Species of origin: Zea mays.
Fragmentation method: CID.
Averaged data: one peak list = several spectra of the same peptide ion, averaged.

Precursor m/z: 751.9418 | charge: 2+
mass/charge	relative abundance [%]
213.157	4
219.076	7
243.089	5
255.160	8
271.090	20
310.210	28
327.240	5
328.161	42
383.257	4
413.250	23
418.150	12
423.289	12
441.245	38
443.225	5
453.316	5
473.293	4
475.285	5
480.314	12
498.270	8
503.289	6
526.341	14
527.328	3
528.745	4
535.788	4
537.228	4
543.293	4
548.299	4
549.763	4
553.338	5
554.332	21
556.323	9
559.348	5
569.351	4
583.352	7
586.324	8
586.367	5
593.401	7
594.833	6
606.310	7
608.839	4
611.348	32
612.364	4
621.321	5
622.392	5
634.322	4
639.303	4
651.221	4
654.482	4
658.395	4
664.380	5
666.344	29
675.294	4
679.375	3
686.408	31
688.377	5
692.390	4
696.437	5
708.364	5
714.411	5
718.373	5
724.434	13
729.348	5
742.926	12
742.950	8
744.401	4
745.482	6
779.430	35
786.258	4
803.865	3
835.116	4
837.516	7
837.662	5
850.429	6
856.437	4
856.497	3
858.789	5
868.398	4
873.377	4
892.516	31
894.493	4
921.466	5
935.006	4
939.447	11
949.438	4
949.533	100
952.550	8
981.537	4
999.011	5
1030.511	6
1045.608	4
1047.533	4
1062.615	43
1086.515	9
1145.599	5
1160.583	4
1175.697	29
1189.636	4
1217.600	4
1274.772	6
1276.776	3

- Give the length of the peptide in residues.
  13 residues long.

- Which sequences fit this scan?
  MPVLIGLLYLNTR
Confidence: 99%
Could also be: nothing close

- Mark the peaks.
  * 213.157 = int. VL
* 310.210 = int. PVL
* 328.161 = b3+
* 383.257 = int. VLIG
* 413.250 = a4+
* 423.289 = int. PVLI
* 441.245 = b4+
* 480.314 = int. PVLIG
* 503.289 = y4+
* 526.341 = a5+
* 554.332 = b5+
* 583.352 = a6+
* 593.401 = int. PVLIGL
* 611.348 = b6+
* 666.344 = y5+
* 686.408 = y12++
* 696.437 = a7+
* 724.434 = b7+
* 742.926 = precursor-H2O++
* 779.430 = y6+
* 837.516 = b8+
* 892.516 = y7+
* 949.533 = y8+
* 1045.608 = y9-NH3+
* 1062.615 = y9+
* 1175.697 = y10+
* 1274.772 = y11+

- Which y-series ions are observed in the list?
  y4, y5, y6, y7, y8, y9, y10, y11 and y12.